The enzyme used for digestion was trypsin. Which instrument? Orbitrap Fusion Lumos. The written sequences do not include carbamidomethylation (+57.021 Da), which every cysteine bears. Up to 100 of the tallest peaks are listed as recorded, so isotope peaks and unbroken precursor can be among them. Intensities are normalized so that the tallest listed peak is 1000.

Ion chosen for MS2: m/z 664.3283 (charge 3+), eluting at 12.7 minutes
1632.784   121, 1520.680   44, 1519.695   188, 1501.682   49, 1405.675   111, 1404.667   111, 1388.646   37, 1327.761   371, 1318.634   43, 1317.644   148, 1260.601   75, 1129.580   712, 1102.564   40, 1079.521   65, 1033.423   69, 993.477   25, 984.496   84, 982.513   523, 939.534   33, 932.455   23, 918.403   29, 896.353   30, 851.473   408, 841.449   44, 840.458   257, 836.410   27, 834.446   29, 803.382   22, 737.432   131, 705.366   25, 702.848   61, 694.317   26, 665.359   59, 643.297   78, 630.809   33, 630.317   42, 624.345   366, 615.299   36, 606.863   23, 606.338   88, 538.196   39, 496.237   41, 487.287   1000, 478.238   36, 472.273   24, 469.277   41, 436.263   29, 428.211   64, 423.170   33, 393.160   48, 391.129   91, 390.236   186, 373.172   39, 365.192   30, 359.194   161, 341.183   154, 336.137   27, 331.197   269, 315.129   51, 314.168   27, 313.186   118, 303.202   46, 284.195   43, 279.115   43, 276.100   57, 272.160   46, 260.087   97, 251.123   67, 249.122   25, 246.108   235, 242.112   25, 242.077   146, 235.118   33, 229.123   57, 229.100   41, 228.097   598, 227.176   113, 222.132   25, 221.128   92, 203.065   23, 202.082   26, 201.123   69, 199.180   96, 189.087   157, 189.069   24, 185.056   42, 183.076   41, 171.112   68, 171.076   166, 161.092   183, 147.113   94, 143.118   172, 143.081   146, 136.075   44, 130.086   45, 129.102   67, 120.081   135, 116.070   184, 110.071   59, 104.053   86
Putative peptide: STGLLDSGMFMNIHPSGVK (99%)
Modifications: none; Theoretical neutral mass: 1989.9652 Da; Precursor mass error: -1.1 ppm; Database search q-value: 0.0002
Marked peaks:
  104.053 Imm-M
  110.071 Imm-H
  120.081 Imm-F
  129.102 y1-H2O+
  130.086 y1-NH3+
  143.118 internal-GL-CO
  147.113 y1+
  161.092 a2+
  171.076 b2-H2O+
  171.112 internal-GL
  185.056 internal-DS-H2O
  189.069 internal-GM
  189.087 b2+
  199.180 internal-LL-CO
  203.065 internal-DS
  227.176 internal-LL
  228.097 b3-H2O+
  229.100 b3-H2O+ 13C
  235.118 internal-HP
  242.077 internal-DSG-H2O
  242.112 internal-PSG
  246.108 b3+
  251.123 internal-MF-CO
  260.087 internal-DSG
  272.160 internal-TGL
  276.100 internal-SGM
  279.115 internal-MF
  284.195 internal-GLL
  303.202 y3+
  331.197 a4+
  336.137 internal-GMF
  341.183 b4-H2O+
  359.194 b4+
  365.192 internal-NIH
  373.172 internal-LDSG
  390.236 y4+
  391.129 internal-DSGM
  393.160 internal-FMN
  423.170 internal-SGMF
  469.277 y5-H2O+
  472.273 b5+
  487.287 y5+
  496.237 internal-MNIH
  606.338 y6-H2O+
  624.345 y6+
  630.809 y11++
  702.848 y13++
  737.432 y7+
  834.446 y8-NH3+
  851.473 y8+
  982.513 y9+
  1129.580 y10+
  1317.644 y12+
  1404.667 y13+
  1405.675 y13+ 13C
  1501.682 y14-H2O+
  1519.695 y14+
  1632.784 y15+